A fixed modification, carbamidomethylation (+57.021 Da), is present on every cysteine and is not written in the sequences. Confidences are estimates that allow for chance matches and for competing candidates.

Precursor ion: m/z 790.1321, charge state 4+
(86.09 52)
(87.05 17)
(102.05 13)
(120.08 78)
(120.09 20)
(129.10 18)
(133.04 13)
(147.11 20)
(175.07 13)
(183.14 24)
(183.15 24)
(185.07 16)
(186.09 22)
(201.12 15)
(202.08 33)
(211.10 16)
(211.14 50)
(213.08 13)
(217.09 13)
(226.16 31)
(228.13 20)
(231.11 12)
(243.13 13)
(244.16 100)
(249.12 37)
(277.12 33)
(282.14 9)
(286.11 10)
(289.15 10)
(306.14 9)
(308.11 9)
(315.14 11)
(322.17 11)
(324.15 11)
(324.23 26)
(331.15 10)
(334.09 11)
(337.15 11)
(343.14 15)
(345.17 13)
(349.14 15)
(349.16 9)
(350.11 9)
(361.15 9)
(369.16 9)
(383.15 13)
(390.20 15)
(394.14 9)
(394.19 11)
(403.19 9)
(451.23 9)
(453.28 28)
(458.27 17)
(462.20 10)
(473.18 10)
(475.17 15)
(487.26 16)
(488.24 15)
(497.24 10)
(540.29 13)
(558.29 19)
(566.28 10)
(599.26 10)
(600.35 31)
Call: FELPLIEVGDCFMDSSNAIFSNIAQDPK
Assignment confidence: probable
PTMs: only the fixed ones | Calculated mass: 3156.4784 Da | Bonds covered: 7 of 27 | Precursor neutral mass: 3156.499 Da | Stretches of unproven order: F1-E2, I6-I23, A24-D26
Ions assigned:
(86.09 52) (imm(L/I))
(87.05 17) (imm(N))
(102.05 13) (?)
(120.08 78) (a1)
(120.09 20) (?)
(129.10 18) (y1-H2O)
(133.04 13) (imm(C(cam)))
(147.11 20) (y1)
(175.07 13) (?)
(183.14 24) (?)
(183.15 24) (?)
(185.07 16) (?)
(186.09 22) (?)
(201.12 15) (?)
(202.08 33) (?)
(211.10 16) (?)
(211.14 50) (?)
(213.08 13) (?)
(217.09 13) (?)
(226.16 31) (?)
(228.13 20) (?)
(231.11 12) (?)
(243.13 13) (?)
(244.16 100) (y2)
(249.12 37) (a2)
(277.12 33) (b2)
(282.14 9) (?)
(286.11 10) (?)
(289.15 10) (?)
(306.14 9) (?)
(308.11 9) (?)
(315.14 11) (?)
(322.17 11) (?)
(324.15 11) (?)
(324.23 26) (internal LPL)
(331.15 10) (?)
(334.09 11) (?)
(337.15 11) (?)
(343.14 15) (?)
(345.17 13) (?)
(349.14 15) (?)
(349.16 9) (?)
(350.11 9) (?)
(361.15 9) (?)
(369.16 9) (?)
(383.15 13) (?)
(390.20 15) (b3)
(394.14 9) (internal FMD)
(394.19 11) (?)
(403.19 9) (?)
(451.23 9) (?)
(453.28 28) (?)
(458.27 17) (?)
(462.20 10) (?)
(473.18 10) (?)
(475.17 15) (?)
(487.26 16) (b4)
(488.24 15) (?)
(497.24 10) (?)
(540.29 13) (y5-H2O)
(558.29 19) (y5)
(566.28 10) (?)
(599.26 10) (?)
(600.35 31) (b5)

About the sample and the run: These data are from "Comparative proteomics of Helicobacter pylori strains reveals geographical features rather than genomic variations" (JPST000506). Sample conditions: organism: Helicobacter pylori. Digest: trypsin.